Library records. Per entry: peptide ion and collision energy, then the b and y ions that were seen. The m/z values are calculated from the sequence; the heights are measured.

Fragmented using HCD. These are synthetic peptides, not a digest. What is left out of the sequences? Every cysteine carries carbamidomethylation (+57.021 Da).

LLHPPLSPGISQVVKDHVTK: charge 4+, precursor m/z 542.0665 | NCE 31
147.113[6.4] (y1)
227.175[4.0] (b2)
231.147[0.6] (b4^2)
248.160[12.5] (y2)
279.674[2.5] (b5^2)
300.161[0.6] (y5^2)
336.216[3.6] (b6^2)
347.229[2.9] (y3)
364.234[20.7] (b3)
379.732[8.5] (b7^2)
380.884[0.5] (y10^3)
413.743[2.0] (y7^2)
428.258[1.0] (b8^2)
456.769[0.8] (b9^2)
461.287[4.5] (b4)
463.277[2.1] (y8^2)
469.937[100.0] (y13^3)
484.288[7.0] (y4)
498.947[6.6] (y14^3)
527.306[1.6] (y9^2)
558.340[7.4] (b5)
561.326[0.7] (b16^3)
570.822[12.8] (y10^2)
599.315[4.3] (y5)
601.344[4.8] (y17^3)
627.364[8.1] (y11^2)
647.030[1.1] (y18^3)
655.875[28.7] (y12^2)
671.424[17.9] (b6)
704.401[55.2] (y13^2)
727.410[5.1] (y6)
747.917[8.6] (y14^2)
758.456[17.4] (b7)
826.478[5.2] (y7)
901.512[1.9] (y17^2)
912.530[1.5] (b9)
925.547[2.5] (y8)
1053.605[0.8] (y9)
1140.637[2.1] (y10)

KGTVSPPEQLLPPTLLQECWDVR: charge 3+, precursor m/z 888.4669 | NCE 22
175.119[2.4] (y1)
274.187[3.2] (y2)
386.240[1.2] (b4)
389.214[1.5] (y3)
462.743[7.5] (b9^2)
473.272[3.0] (b5)
519.285[22.4] (b10^2)
570.325[0.9] (b6)
575.294[0.8] (y4)
575.827[8.4] (b11^2)
624.353[2.7] (b12^2)
735.324[1.9] (y5)
757.377[100.0] (y12^2)
779.946[2.3] (b15^2)
813.919[2.5] (y13^2)
836.488[1.2] (b16^2)
864.367[3.9] (y6)
900.517[1.2] (b17^2)
924.479[6.6] (b9)
992.425[4.1] (y7)
1037.563[8.2] (b10)
1045.054[1.3] (b19^2)
1096.064[1.1] (y18^2)
1105.510[2.8] (y8)
1150.647[38.6] (b11)
1218.594[1.2] (y9)
1416.694[3.2] (y11)
1513.747[19.3] (y12)

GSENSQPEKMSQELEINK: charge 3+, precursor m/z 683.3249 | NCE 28
145.061[7.3] (b2)
147.113[15.6] (y1)
261.156[18.9] (y2)
374.240[9.6] (y3)
388.146[6.1] (b4)
475.178[8.0] (b5)
480.753[4.1] (y8^2)
503.282[14.0] (y4)
588.253[4.6] (b11^2)
603.237[5.9] (b6)
610.321[15.0] (y10^2)
616.366[12.8] (y5)
674.842[19.9] (y11^2)
723.369[100.0] (y12^2)
745.409[18.6] (y6)
787.398[8.5] (y13^2)
830.914[21.3] (y14^2)
873.468[10.6] (y7)
887.936[30.3] (y15^2)
952.457[12.2] (y16^2)
960.500[22.4] (y8)
1091.540[8.3] (y9)
1219.635[4.4] (y10)

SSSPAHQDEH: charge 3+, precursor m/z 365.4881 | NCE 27
156.077[73.7] (y1)
175.071[36.3] (b2)
285.119[24.2] (y2)
333.136[22.8] (y5^2)
368.654[14.3] (y6^2)
400.146[8.3] (y3)
417.180[100.0] (y7^2)
460.696[41.6] (y8^2)
528.205[13.9] (y4)
665.264[38.4] (y5)
736.301[30.6] (y6)
833.354[8.6] (y7)